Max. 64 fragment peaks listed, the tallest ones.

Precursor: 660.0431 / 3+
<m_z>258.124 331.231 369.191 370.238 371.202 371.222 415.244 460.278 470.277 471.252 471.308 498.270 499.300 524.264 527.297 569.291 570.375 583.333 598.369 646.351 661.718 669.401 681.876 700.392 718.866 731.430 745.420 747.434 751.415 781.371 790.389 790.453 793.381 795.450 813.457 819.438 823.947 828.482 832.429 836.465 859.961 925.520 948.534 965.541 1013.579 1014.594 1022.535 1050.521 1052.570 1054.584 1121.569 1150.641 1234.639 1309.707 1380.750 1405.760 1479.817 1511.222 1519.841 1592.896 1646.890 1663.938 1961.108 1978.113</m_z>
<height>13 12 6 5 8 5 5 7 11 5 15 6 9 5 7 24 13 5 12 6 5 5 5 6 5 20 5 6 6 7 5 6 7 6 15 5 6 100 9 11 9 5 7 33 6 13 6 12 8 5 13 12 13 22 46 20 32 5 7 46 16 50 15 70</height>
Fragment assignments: 258.124 internal WA; 331.231 y3; 369.191 b3-17; 460.278 y4; 470.277 internal WALV; 471.308 a4; 499.300 b4; 569.291 internal PASLEA; 570.375 a5; 583.333 y11(2+); 598.369 b5; 646.351 y13-18(2+); 669.401 b6; 681.876 y14-18(2+); 731.430 y7; 751.415 b15-17(2+); 795.450 b8-18; 813.457 b8; 823.947 y17-17(2+); 828.482 y8; 859.961 b17(2+); 925.520 y18(2+); 965.541 y9; 1013.579 b10; 1052.570 y10; 1150.641 b11; 1309.707 y13; 1380.750 y14; 1405.760 b14; 1479.817 y15; 1592.896 y16; 1646.890 y17-17; 1663.938 y17; 1978.113 precursor
Possible identities: {"KWALVAGSLSHPASLEALK": "very strong, 99%"}
Formula: C91H148N24O25
Theoretical neutral mass: 1977.1047 Da
Mass error: +1.4 ppm
Explained intensity: 75%
Backbone bonds with an ion: 15 of 18
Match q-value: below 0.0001
Measured neutral mass: 1977.107 Da
Residues whose order the peaks leave open: G7-S8, A13-S14, L18-K19

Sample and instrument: Proteolysis was carried out with trypsin. Mass spectrometer: timsTOF Pro.